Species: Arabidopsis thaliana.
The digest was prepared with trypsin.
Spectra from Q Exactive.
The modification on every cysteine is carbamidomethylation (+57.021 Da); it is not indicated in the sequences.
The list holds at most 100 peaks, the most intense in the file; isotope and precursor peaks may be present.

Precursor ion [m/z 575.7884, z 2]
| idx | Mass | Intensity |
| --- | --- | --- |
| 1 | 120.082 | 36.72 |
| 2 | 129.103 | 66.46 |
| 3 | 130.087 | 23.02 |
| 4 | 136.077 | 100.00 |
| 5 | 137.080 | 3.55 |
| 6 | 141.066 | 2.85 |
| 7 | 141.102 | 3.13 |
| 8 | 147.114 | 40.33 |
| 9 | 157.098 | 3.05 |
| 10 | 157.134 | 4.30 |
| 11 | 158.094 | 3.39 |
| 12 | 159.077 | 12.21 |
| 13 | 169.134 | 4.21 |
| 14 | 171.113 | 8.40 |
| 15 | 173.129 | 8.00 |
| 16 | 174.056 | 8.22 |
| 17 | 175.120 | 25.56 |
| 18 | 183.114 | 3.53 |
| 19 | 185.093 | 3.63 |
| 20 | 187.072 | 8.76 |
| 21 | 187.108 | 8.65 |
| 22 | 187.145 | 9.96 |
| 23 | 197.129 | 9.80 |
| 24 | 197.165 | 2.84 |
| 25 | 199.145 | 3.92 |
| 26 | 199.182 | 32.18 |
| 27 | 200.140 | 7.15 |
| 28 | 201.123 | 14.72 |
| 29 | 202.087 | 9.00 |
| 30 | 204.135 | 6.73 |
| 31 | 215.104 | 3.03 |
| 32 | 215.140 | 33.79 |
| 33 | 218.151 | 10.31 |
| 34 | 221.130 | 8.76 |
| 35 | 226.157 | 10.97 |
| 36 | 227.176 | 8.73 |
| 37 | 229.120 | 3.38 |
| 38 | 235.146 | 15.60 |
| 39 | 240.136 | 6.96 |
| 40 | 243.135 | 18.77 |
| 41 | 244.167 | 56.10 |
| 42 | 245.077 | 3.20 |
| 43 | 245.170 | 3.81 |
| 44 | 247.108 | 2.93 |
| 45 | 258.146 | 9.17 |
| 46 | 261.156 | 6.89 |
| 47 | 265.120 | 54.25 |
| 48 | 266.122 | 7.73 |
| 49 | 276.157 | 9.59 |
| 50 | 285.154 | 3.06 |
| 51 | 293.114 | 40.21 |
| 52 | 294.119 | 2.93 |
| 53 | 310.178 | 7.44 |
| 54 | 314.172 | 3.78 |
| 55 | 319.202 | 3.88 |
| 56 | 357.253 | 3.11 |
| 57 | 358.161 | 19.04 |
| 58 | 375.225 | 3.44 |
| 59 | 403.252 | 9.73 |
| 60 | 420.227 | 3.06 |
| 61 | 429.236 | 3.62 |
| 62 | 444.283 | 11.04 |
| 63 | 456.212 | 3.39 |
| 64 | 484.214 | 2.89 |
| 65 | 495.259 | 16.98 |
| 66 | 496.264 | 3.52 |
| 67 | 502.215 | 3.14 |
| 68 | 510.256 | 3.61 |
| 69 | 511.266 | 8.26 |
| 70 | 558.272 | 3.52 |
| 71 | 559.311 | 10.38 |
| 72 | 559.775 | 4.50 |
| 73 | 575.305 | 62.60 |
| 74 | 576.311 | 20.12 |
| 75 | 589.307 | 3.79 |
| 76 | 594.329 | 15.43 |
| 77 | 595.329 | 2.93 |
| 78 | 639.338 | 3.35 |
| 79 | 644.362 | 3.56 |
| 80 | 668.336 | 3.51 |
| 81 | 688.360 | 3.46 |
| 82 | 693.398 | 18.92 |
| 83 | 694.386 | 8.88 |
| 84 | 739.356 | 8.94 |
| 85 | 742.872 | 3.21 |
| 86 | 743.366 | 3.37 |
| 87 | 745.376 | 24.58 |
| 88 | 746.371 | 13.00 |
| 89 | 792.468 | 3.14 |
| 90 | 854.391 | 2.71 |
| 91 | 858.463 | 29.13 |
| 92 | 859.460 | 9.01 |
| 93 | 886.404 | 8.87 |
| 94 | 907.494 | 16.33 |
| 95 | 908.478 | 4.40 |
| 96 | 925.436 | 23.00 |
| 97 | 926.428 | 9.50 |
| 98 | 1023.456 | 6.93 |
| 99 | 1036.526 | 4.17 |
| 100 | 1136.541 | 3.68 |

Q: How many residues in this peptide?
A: Peptide length = 10 residues.

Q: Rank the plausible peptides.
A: YEIGEN(+0.98)SIPK [99%]

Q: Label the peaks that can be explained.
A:
y1-H2O 129.103
y1-NH3 130.087
imm Y 136.077
imm Y iso1 137.080
y1 147.114
y2-H2O 226.157
y2 244.167
y2 iso1 245.170
a2 265.120
a2 iso1 266.122
b2 293.114
b2 iso1 294.119
y3 357.253
y4 444.283
y5 559.311
y6 688.360
y7 745.376
y8 858.463
y8 iso1 859.460

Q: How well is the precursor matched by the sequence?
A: By calculation the m/z is 575.7850, which means an error of +6.0 ppm.